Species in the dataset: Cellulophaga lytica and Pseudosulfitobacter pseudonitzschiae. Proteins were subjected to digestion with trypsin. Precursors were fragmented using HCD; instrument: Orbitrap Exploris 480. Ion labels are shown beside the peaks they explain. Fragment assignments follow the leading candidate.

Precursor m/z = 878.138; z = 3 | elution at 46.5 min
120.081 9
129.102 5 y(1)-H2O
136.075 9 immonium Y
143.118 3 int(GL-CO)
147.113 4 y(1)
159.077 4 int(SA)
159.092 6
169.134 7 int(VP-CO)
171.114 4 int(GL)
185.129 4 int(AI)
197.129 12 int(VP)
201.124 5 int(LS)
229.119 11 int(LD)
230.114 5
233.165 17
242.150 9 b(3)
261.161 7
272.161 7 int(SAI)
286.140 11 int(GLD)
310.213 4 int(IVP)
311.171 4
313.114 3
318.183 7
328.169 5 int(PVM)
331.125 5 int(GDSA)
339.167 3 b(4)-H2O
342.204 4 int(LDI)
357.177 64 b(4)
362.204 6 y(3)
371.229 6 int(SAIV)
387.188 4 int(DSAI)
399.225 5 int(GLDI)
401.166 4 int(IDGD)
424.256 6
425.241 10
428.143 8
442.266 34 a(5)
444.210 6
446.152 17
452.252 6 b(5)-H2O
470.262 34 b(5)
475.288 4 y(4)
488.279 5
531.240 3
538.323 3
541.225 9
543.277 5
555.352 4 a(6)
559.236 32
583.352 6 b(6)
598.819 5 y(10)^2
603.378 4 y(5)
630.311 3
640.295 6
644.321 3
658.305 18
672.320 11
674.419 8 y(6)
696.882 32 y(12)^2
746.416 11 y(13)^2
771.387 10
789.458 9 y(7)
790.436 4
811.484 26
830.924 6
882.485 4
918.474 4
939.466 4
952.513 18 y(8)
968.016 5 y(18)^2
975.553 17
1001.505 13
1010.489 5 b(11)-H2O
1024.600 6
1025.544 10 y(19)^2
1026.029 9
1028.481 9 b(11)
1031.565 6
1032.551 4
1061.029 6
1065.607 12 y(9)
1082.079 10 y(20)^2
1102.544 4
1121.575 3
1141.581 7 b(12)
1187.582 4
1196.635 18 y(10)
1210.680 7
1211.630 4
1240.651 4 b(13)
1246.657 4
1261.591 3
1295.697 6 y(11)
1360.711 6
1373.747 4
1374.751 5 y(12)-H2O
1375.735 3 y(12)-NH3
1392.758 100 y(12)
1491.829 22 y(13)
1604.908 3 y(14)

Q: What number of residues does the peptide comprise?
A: 25 residues long.

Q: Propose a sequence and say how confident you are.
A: AGLDIIDGDSAIVPVMLYDAKLSQK (confidence 99%)

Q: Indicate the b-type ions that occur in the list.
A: b3, b4, b5, b6, b11, b12 and b13.

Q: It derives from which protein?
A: 2-amino-3-ketobutyrate coenzyme A ligase (kbl, F0RGP3, Cellulophaga lytica), residues 316 to 340.

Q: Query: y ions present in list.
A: y1, y3, y4, y5, y6, y7, y8, y9, y10, y11, y12, y13, y14, y18, y19 and y20.